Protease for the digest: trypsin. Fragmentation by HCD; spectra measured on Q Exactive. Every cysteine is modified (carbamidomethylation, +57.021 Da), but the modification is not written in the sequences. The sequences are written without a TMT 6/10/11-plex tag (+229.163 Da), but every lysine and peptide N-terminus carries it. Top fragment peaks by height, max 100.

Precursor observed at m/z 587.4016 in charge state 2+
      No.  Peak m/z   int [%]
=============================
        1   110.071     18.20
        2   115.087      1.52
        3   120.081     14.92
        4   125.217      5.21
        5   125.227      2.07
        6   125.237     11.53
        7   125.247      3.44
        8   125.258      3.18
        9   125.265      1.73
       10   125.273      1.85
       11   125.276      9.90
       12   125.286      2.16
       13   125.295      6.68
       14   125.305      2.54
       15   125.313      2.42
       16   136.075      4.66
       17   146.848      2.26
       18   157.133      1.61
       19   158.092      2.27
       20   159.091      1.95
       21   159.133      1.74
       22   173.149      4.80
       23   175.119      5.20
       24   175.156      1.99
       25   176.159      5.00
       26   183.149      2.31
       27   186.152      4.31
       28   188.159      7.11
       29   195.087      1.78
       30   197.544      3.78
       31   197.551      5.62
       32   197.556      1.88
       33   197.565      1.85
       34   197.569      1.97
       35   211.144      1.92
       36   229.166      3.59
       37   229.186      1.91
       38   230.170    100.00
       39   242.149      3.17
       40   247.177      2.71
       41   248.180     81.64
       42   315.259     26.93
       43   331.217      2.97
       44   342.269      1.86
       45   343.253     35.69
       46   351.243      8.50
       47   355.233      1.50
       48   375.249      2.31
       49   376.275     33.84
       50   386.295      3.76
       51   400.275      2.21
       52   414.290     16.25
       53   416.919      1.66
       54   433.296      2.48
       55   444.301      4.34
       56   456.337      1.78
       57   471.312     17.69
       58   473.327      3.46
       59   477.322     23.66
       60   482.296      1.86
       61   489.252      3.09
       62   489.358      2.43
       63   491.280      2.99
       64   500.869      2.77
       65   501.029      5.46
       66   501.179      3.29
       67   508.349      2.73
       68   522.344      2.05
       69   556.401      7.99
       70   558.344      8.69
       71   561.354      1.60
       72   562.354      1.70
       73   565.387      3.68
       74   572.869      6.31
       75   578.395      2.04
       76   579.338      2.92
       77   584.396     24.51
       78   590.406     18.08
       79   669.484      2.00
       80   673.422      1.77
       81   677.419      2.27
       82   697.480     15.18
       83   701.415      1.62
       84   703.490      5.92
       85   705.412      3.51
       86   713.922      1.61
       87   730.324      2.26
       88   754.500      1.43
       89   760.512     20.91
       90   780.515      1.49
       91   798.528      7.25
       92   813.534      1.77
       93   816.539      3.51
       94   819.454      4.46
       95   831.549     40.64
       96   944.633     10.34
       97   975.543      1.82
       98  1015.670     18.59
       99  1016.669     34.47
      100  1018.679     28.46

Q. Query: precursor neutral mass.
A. In daltons, 1172.789, from (m/z − 1.00728) × 2.

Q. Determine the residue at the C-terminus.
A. Residue: lysine (K).

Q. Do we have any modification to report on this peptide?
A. No reportable modification.

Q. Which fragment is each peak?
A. 376.275 -> y1, 477.322 -> y2, 590.406 -> y3, 703.490 -> y4, 760.512 -> y5, 831.549 -> y6, 343.253 -> b1, 414.290 -> b2, 471.312 -> b3, 584.396 -> b4, 697.480 -> b5, 798.528 -> b6, 813.534 -> y6-H2O, 780.515 -> b6-H2O, 315.259 -> a1, 386.295 -> a2, 556.401 -> a4, 669.484 -> a5, 578.395 -> precursor-H2O²⁺, 242.149 -> int AGL, 355.233 -> int AGLL, 230.170 -> whole tag

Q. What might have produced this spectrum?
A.
* IAGLLTK | firm, 99%

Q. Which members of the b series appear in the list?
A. b1, b2, b3, b4, b5 and b6.

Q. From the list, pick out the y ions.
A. y1, y2, y3, y4, y5 and y6.